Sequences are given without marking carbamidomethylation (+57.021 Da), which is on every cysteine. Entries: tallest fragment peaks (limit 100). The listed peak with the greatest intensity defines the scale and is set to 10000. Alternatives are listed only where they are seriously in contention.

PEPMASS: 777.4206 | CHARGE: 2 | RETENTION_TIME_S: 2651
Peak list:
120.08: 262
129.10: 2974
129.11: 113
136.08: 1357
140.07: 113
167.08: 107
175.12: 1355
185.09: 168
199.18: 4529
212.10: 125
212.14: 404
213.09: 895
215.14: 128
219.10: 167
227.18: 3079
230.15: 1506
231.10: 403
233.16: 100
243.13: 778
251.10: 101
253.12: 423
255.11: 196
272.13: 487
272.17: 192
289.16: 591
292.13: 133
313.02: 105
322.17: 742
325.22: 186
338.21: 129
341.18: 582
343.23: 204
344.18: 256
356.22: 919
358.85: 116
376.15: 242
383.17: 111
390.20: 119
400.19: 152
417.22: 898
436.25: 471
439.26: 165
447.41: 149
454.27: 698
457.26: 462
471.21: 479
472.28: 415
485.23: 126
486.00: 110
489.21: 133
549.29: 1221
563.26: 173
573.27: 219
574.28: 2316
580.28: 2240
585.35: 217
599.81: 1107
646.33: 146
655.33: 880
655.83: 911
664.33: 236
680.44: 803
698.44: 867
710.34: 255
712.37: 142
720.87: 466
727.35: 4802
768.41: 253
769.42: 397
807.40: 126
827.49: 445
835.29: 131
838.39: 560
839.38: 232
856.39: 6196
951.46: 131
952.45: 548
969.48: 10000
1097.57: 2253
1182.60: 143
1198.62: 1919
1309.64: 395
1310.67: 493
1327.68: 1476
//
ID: LLETKLQ(deam)FYQNR
How sure: very strong
Mass error: +1.1 ppm | Share of listed intensity explained: 81% | Neutral mass: 1552.827 Da
Ions assigned: 120.08 = immonium F; 129.11 = immonium R; 136.08 = immonium Y; 175.12 = y(1); 199.18 = a(2); 212.14 = internal-TK-18; 213.09 = internal-ET-18; 215.14 = internal-LE-28; 227.18 = b(2); 230.15 = internal-TK; 231.10 = internal-ET; 243.13 = internal-LE; 272.13 = y(2)-17; 289.16 = y(2); 292.13 = internal-YQ; 325.22 = internal-TKL-18; 338.21 = b(3)-18; 343.23 = internal-TKL; 344.18 = internal-LET; 356.22 = b(3); 390.20 = internal-LQ(deam)F; 400.19 = y(3)-17; 417.22 = y(3); 439.26 = b(4)-18; 457.26 = b(4); 472.28 = internal-LETK; 549.29 = y(8)^2; 563.26 = y(4)-17; 580.28 = y(4); 585.35 = b(5); 599.81 = y(9)^2; 655.33 = y(10)-18^2; 655.83 = y(10)-18^2 13C; 664.33 = y(10)^2; 680.44 = b(6)-18; 698.44 = b(6); 712.37 = y(11)-17^2; 720.87 = y(11)^2; 727.35 = y(5); 768.41 = precursor-18^2; 827.49 = b(7); 839.38 = y(6)-17; 856.39 = y(6); 952.45 = y(7)-17; 969.48 = y(7); 1097.57 = y(8); 1198.62 = y(9); 1309.64 = y(10)-18; 1327.68 = y(10)

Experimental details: The sample comes from Homo sapiens. The peptides result from digestion with trypsin. The peptide ions were fragmented by HCD.